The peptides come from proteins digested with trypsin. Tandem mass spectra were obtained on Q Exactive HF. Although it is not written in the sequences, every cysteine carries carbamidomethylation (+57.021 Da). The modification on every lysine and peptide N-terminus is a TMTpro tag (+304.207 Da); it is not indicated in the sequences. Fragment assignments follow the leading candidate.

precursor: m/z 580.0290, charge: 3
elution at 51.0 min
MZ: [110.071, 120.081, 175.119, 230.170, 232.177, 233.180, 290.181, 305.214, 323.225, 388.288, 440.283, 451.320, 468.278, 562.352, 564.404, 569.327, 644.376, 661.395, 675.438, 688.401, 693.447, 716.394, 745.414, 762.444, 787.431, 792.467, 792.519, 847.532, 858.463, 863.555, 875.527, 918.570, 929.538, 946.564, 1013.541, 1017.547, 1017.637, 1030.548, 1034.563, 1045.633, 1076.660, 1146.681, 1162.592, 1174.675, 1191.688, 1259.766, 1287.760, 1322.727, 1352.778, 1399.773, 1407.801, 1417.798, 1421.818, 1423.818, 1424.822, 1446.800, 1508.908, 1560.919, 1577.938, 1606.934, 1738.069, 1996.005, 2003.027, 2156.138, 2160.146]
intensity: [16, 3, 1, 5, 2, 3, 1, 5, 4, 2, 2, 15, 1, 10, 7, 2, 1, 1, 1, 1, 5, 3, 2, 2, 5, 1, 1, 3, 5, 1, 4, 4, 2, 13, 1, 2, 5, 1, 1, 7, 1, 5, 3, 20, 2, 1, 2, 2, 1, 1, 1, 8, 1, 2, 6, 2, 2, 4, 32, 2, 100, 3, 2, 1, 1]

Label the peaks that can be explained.
451.320: y_1, 564.404: y_2, 693.447: y_3, 792.519: y_4, 863.555: y_5, 661.395: b_3, 762.444: b_4, 875.527: b_5, 946.564: b_6, 1045.633: b_7, 1174.675: b_8, 1287.760: b_9, 675.438: y_3-H2O, 745.414: b_4-NH3, 929.538: b_6-NH3, 847.532: a_5, 918.570: a_6, 1017.637: a_7, 1146.681: a_8, 1259.766: a_9, 1738.069: precursor, 305.214: cleaved tag

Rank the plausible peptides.
RAETLAVEIK, probability 99%

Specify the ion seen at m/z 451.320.
That peak, m/z 451.320, is y_1: the last residue (K), charge 1+.

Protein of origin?
Intraflagellar transport 74 homolog (Chlamydomonas) (Ift74, F7FIM8), residues 135 to 144.

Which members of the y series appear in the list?
y1, y2, y3, y4 and y5.